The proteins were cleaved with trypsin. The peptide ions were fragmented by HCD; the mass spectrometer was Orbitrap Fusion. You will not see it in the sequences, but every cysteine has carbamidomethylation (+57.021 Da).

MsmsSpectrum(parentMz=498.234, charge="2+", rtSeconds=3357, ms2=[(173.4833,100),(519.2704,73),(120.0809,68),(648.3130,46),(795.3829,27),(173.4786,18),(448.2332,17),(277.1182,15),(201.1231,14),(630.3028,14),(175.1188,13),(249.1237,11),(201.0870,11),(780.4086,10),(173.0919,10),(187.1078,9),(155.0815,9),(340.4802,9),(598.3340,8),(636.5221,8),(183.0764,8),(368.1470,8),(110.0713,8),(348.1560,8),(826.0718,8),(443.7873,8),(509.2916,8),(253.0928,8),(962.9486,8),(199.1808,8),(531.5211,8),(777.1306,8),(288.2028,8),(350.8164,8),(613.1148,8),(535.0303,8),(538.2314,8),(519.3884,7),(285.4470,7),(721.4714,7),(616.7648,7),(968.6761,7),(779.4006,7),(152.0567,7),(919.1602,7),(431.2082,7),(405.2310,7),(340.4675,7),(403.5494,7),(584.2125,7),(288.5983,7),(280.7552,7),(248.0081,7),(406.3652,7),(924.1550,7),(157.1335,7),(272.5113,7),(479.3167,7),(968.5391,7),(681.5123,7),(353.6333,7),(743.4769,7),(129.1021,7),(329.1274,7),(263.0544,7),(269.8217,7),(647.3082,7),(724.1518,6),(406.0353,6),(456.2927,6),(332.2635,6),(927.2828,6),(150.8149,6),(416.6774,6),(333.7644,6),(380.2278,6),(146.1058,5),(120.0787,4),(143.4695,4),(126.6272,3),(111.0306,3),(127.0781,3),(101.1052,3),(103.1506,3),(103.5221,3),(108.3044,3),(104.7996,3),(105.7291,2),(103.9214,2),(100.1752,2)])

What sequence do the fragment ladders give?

Precursor neutral mass is 994.453 Da (m/z 498.234, charge state 2+).

y series | from C-terminus | start H2O + H+ (19.018):
y1 175.1188: +156.1010 = R
y2 288.2028: +113.0840 = L/I
y3 448.2332: +160.0304 = C(+57.02)
y4 519.2704: +71.0372 = A
y5 648.3130: +129.0426 = E
y6 795.3829: +147.0699 = F
Taking the last y ion from MH+ leaves 200.08 = a gap that fits A + E (order open)

b-ion ladder, read starting at the N-terminus, from a single proton (1.007):
b2 201.0870: +200.0797 = a gap that fits A + E (order open)
b3 348.1560: +147.0690 = F

Sequence with mass gaps: [200.0797]FEACLR. L = Leu or Ile.

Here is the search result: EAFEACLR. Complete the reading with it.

Gap 200.0797 -> EA (200.080)
The whole peptide comes to 994.454 Da, against 994.453 measured.

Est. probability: 99%
Labelled peaks:
  175.12 y1
  288.20 y2
  448.23 y3
  519.27 y4
  648.31 y5
  795.38 y6
  201.09 b2
  348.16 b3
  431.21 y3-NH3
  630.30 y5-H2O
  183.08 b2-H2O
  173.09 a2
  120.08 immonium F